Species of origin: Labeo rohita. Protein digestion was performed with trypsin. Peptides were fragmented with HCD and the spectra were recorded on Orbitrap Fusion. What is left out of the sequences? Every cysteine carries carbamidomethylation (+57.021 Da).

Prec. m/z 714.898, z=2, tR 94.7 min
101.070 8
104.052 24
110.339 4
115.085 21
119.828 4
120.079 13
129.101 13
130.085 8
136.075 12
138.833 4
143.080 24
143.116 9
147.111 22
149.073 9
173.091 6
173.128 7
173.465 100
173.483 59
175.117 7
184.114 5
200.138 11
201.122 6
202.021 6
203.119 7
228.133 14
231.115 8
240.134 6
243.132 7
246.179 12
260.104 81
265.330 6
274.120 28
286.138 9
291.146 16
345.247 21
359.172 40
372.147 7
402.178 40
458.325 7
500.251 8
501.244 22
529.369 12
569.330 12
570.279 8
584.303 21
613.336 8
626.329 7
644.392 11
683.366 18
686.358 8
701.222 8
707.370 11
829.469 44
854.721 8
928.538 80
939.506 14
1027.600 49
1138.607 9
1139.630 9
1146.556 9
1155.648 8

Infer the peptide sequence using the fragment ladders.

For precursor m/z 714.898 and charge 2+: neutral mass 1427.781 Da.

y-ion ladder, read starting at the C-terminus, from H2O plus a proton (19.018):
y1 147.111: +128.093 = K
y2 246.179: +99.068 = V
y3 345.247: +99.068 = V
y4 458.325: +113.078 = L/I
y5 529.369: +71.044 = A
y6 644.392: +115.023 = D
y8 829.469: +185.077 = possibly A + N, or G + Q
y9 928.538: +99.069 = V
y10 1027.600: +99.062 = V
Final y -> MH+: 401.19 = residues left unassigned

Series: b; read from: N-terminus; start: a proton (1.007):
b? 143.080: +142.073 = maybe A + A
b? 274.120: +131.040 = M
b? 402.178: +128.058 = Q
b? 501.244: +99.066 = V

These steps get as far as (142.073 Da)MQVV(185.077 Da)DALVVK, leaving the gaps open. L is written for L/I.

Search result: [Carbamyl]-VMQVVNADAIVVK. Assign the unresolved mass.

142.073 = [Carbamyl]-V (calculated 142.074)
185.077 = NA (calculated 185.080)
The peptide's calculated mass is 1427.781 Da.

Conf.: strong
Fragment ions:
* 147.111 = y1+
* 246.179 = y2+
* 345.247 = y3+
* 458.325 = y4+
* 529.369 = y5+
* 644.392 = y6+
* 829.469 = y8+
* 928.538 = y9+
* 1027.600 = y10+
* 143.080 = b1+
* 274.120 = b2+
* 402.178 = b3+
* 501.244 = b4+
* 129.101 = y1-H2O+
* 130.085 = y1-NH3+
* 569.330 = y11-H2O++
* 115.085 = a1+
* 200.138 = QV-CO internal
* 228.133 = QV internal
* 260.104 = MQ internal
* 359.172 = MQV internal
* 372.147 = NADA internal
* 101.070 = imm. Q
* 104.052 = imm. M